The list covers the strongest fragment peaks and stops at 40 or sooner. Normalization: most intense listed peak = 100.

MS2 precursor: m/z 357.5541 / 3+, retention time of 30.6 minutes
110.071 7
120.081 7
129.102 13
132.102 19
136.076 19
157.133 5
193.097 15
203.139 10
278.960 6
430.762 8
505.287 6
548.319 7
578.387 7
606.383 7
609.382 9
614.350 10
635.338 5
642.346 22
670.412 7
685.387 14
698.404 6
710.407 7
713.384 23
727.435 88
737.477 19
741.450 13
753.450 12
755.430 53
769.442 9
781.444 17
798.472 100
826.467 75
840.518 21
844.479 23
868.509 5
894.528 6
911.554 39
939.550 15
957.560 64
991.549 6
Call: LGYKRHLAL
Certainty: almost certain
Modifications: none
Precursor error: +0.8 ppm
Cleavages seen: 6 of 8
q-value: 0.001
Protein match: Zinc finger protein PLAGL1 (PLAGL1, Q9UM63)
Protein positions: 104-112
Measured neutral mass: 1069.640 Da
Ions assigned: 110.071 (imm H) | 132.102 (y1) | 136.076 (imm Y) | 203.139 (y2) | 505.287 (internal GYKR) | 609.382 (y5) | 727.435 (a6) | 737.477 (y6) | 755.430 (b6) | 840.518 (a7) | 868.509 (b7) | 911.554 (a8) | 939.550 (b8) | 957.560 (y8)

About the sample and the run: The sample material stems from Homo sapiens. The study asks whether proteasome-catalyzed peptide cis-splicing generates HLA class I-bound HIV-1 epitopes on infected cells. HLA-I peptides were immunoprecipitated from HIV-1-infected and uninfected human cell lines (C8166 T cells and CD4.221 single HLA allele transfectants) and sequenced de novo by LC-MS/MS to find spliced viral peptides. Cells lysed, HLA-I complexes immunoprecipitated with W6/32, peptides acid-eluted, RP-HPLC fractionated (odd/even pools without beta2-microglobulin), label-free LC-MS/MS on Orbitrap Fusion Lumos with de novo sequencing. Recorded for this sample: strain: C8166; material: T cell line cells; treatment: uninfected; extract: HLA class I-bound peptides (W6/32 immunoprecipitation). Digestion: none; peptides measured without protease treatment. Instrument = Orbitrap Fusion Lumos.